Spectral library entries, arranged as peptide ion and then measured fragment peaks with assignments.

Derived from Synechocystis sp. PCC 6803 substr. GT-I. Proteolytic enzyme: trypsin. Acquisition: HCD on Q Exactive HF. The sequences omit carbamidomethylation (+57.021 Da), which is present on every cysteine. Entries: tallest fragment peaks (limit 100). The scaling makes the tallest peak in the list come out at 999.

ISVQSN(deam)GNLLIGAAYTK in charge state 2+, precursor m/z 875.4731
```text
129.102 (rel. int. 63) (y1-H2O)
130.086 (rel. int. 17) (y1-NH3)
136.076 (rel. int. 56) (Y immonium)
147.113 (rel. int. 78) (y1)
159.113 (rel. int. 119) (int. SV-CO)
173.129 (rel. int. 133) (a2)
183.113 (rel. int. 85) (b2-H2O)
187.108 (rel. int. 138) (int. SV)
198.088 (rel. int. 20) (int. QS-H2O)
199.071 (rel. int. 26)
201.124 (rel. int. 319) (b2)
204.134 (rel. int. 19)
211.108 (rel. int. 62)
216.098 (rel. int. 94) (int. QS)
228.134 (rel. int. 414) (int. VQ)
237.160 (rel. int. 18)
248.161 (rel. int. 196) (y2)
282.167 (rel. int. 17)
282.181 (rel. int. 447) (b3-H2O)
287.099 (rel. int. 21) (int. N(deam)GN)
297.155 (rel. int. 23) (int. SVQ-H2O)
298.141 (rel. int. 19)
300.192 (rel. int. 90) (b3)
304.187 (rel. int. 34)
315.166 (rel. int. 228) (int. SVQ)
317.219 (rel. int. 157)
325.152 (rel. int. 19)
341.219 (rel. int. 19) (int. NLL)
357.178 (rel. int. 18)
374.132 (rel. int. 16) (int. SN(deam)GN)
384.188 (rel. int. 59)
400.256 (rel. int. 23) (a4)
402.198 (rel. int. 26) (int. SVQS)
411.224 (rel. int. 230) (y3)
412.182 (rel. int. 17)
428.251 (rel. int. 122) (b4)
464.216 (rel. int. 18)
469.204 (rel. int. 27)
482.261 (rel. int. 248) (y4)
482.297 (rel. int. 19)
485.162 (rel. int. 77)
487.216 (rel. int. 49)
497.272 (rel. int. 45) (b5-H2O)
513.266 (rel. int. 21)
515.283 (rel. int. 55) (b5)
553.299 (rel. int. 120) (y5)
559.288 (rel. int. 16)
565.263 (rel. int. 17)
572.301 (rel. int. 19)
580.236 (rel. int. 22)
582.287 (rel. int. 17)
583.275 (rel. int. 16)
598.247 (rel. int. 161)
600.299 (rel. int. 45)
610.319 (rel. int. 948) (y6)
626.351 (rel. int. 16)
630.311 (rel. int. 19) (b6)
661.851 (rel. int. 26) (y13++)
694.307 (rel. int. 18)
696.362 (rel. int. 17)
708.366 (rel. int. 22)
708.864 (rel. int. 23)
711.328 (rel. int. 76)
713.386 (rel. int. 18)
716.876 (rel. int. 282) (y14-H2O++)
723.330 (rel. int. 20)
723.403 (rel. int. 620) (y7)
725.881 (rel. int. 70) (y14++)
728.357 (rel. int. 16)
737.382 (rel. int. 17)
758.398 (rel. int. 18)
766.902 (rel. int. 18) (y15-NH3++)
801.376 (rel. int. 49) (b8)
824.419 (rel. int. 61)
836.489 (rel. int. 434) (y8)
841.444 (rel. int. 21)
896.447 (rel. int. 21) (b9-H2O)
898.441 (rel. int. 17)
912.484 (rel. int. 17)
914.456 (rel. int. 84) (b9)
949.573 (rel. int. 141) (y9)
1009.525 (rel. int. 16) (b10-H2O)
1010.523 (rel. int. 20) (b10-NH3)
1027.544 (rel. int. 19) (b10)
1034.501 (rel. int. 23)
1063.616 (rel. int. 121) (y10)
1120.635 (rel. int. 287) (y11)
1147.585 (rel. int. 21)
1217.654 (rel. int. 22) (y12-H2O)
1218.632 (rel. int. 16) (y12-NH3)
1235.664 (rel. int. 534) (y12)
1304.682 (rel. int. 82) (y13-H2O)
1322.696 (rel. int. 999) (y13)
1432.744 (rel. int. 49) (y14-H2O)
1433.731 (rel. int. 205) (y14-NH3)
1450.753 (rel. int. 189) (y14)
1549.838 (rel. int. 18)
1550.822 (rel. int. 23)
1636.855 (rel. int. 19) (y16)
1637.857 (rel. int. 21) (y16 isotope)
```
Posterior probability: 0.99

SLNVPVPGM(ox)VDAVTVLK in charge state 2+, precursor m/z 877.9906
```text
129.102 (rel. int. 17) (y1-H2O)
130.086 (rel. int. 21) (y1-NH3)
133.086 (rel. int. 27)
136.076 (rel. int. 65)
147.113 (rel. int. 44) (y1)
157.133 (rel. int. 23)
169.134 (rel. int. 137) (int. VP-CO)
173.129 (rel. int. 157) (a2)
175.119 (rel. int. 58)
186.124 (rel. int. 218) (int. NV-CO)
197.129 (rel. int. 122) (int. VP)
199.144 (rel. int. 18)
201.124 (rel. int. 287) (b2)
214.118 (rel. int. 97) (int. NV)
215.139 (rel. int. 30)
226.118 (rel. int. 21)
227.175 (rel. int. 19)
243.134 (rel. int. 105)
244.108 (rel. int. 65)
248.139 (rel. int. 22)
259.092 (rel. int. 21)
260.197 (rel. int. 26) (y2)
263.069 (rel. int. 22)
276.065 (rel. int. 25)
283.140 (rel. int. 21)
287.171 (rel. int. 56) (a3)
296.196 (rel. int. 20) (int. VPV)
297.156 (rel. int. 20) (b3-H2O)
311.170 (rel. int. 18) (int. NVP)
315.166 (rel. int. 999) (b3)
318.144 (rel. int. 71)
324.192 (rel. int. 23)
342.202 (rel. int. 62)
350.134 (rel. int. 18)
355.198 (rel. int. 21)
357.193 (rel. int. 23)
369.213 (rel. int. 80)
386.240 (rel. int. 241) (a4)
389.150 (rel. int. 114)
391.165 (rel. int. 18)
397.208 (rel. int. 24) (b4-NH3)
401.185 (rel. int. 57) (int. VPGM(ox))
414.235 (rel. int. 240) (b4)
437.754 (rel. int. 24)
448.252 (rel. int. 31)
460.313 (rel. int. 28) (y4)
462.241 (rel. int. 19)
468.282 (rel. int. 20)
472.222 (rel. int. 19)
483.291 (rel. int. 18) (a5)
490.232 (rel. int. 49)
494.261 (rel. int. 21) (b5-NH3)
511.194 (rel. int. 69)
511.287 (rel. int. 66) (b5)
516.212 (rel. int. 18) (int. PGM(ox)VD)
522.187 (rel. int. 20)
541.316 (rel. int. 48) (y11-CH4SO++)
547.323 (rel. int. 21)
573.316 (rel. int. 566) (y11++)
587.250 (rel. int. 18) (int. PGM(ox)VDA)
610.355 (rel. int. 59) (b6)
622.322 (rel. int. 19)
630.417 (rel. int. 85) (y6)
660.403 (rel. int. 53)
671.376 (rel. int. 67) (y13++)
678.187 (rel. int. 28)
686.320 (rel. int. 93)
745.443 (rel. int. 28) (y7)
757.391 (rel. int. 82)
759.473 (rel. int. 52)
813.428 (rel. int. 282)
814.430 (rel. int. 367)
844.511 (rel. int. 23) (y8)
868.427 (rel. int. 24)
874.505 (rel. int. 156)
882.439 (rel. int. 54)
931.554 (rel. int. 24)
973.570 (rel. int. 24)
983.490 (rel. int. 18)
999.510 (rel. int. 20)
1016.497 (rel. int. 52)
1049.569 (rel. int. 21)
1068.507 (rel. int. 19)
1081.628 (rel. int. 220) (y11-CH4SO)
1086.530 (rel. int. 22)
1097.526 (rel. int. 23)
1103.604 (rel. int. 55)
1115.435 (rel. int. 84)
1145.627 (rel. int. 555) (y11)
1172.634 (rel. int. 21)
1190.636 (rel. int. 103)
1195.650 (rel. int. 22)
1244.690 (rel. int. 25) (y12)
1258.627 (rel. int. 26)
1277.746 (rel. int. 382) (y13-CH4SO)
1301.677 (rel. int. 26)
1318.593 (rel. int. 186)
1323.730 (rel. int. 19) (y13-H2O)
1341.745 (rel. int. 681) (y13)
1342.571 (rel. int. 25)
```
Posterior probability: 0.98